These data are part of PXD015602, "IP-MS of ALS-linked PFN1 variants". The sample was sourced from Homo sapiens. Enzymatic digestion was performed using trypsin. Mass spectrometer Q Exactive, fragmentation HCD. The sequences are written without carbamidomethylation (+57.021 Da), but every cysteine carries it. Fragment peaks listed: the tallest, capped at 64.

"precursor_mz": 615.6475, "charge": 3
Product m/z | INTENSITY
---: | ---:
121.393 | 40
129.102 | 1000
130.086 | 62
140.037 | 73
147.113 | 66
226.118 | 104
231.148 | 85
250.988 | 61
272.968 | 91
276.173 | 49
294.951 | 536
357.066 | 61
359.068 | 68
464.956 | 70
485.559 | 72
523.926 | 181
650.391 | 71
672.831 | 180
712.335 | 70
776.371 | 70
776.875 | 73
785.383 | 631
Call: KFPQAENQHDKFVEK 90%
Mods: none
Chemical formula: C83H125N23O25
Theoretical neutral mass: 1843.9217 Da
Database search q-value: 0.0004
Neutral mass: 1843.921 Da
Interpreted peaks:
129.102 y1-18
785.383 b13^2
523.926 y13^3
672.831 y11^2
776.875 b13-17^2
650.391 y5
776.371 y13-18^2
147.113 y1
130.086 y1-17
276.173 b2